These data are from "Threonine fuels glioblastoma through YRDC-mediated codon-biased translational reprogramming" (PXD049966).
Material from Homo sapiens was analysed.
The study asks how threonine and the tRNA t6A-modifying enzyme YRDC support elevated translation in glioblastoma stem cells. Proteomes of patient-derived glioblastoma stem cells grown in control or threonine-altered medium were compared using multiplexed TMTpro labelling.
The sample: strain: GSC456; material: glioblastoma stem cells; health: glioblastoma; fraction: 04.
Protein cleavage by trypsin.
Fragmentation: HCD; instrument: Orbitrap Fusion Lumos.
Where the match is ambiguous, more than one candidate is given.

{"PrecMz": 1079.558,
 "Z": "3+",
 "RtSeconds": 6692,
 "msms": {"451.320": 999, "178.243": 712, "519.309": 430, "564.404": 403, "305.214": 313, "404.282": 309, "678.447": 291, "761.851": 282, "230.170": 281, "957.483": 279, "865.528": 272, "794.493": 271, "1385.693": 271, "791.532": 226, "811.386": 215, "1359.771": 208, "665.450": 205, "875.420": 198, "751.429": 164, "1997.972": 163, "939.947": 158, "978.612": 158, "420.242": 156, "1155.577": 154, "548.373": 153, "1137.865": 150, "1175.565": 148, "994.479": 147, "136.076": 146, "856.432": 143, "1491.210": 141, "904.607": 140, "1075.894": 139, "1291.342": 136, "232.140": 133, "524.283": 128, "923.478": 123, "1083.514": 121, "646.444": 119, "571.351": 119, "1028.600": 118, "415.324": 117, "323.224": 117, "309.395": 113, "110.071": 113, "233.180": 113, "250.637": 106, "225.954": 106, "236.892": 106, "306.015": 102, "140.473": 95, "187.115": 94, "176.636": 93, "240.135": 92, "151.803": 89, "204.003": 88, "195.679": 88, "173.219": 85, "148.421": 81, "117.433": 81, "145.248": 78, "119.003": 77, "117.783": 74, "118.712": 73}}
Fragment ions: imm H at 110.071, imm Y at 136.076, whole tag at 305.214, b1 at 420.242, y1 at 451.320, b2 at 519.309, y2 at 564.404, y3 at 665.450, b11++ at 761.851, y4 at 794.493, b12++ at 811.386, b5 at 856.432, y5 at 865.528, b13++ at 875.420, b6 at 957.483, y6 at 978.612, b8 at 1155.577, y9 at 1359.771
Proposed sequence: [+304.2071]-DVYSSTPTHDDVQQSFFLAETLK[+304.2071]
Confidence in the match: near certain
Mods: a TMTpro tag on the N-terminus and a TMTpro tag on K23
Theoretical neutral mass: 3235.6534 Da
Intensity explained: 43%
Protein match: Mannosyl-oligosaccharide 1,2-alpha-mannosidase IB (MAN1A2, O60476)
Observed mass: 3235.652 Da
Order not shown by the fragments: Y3-S5, P7-T8, H9-D11, S15-F17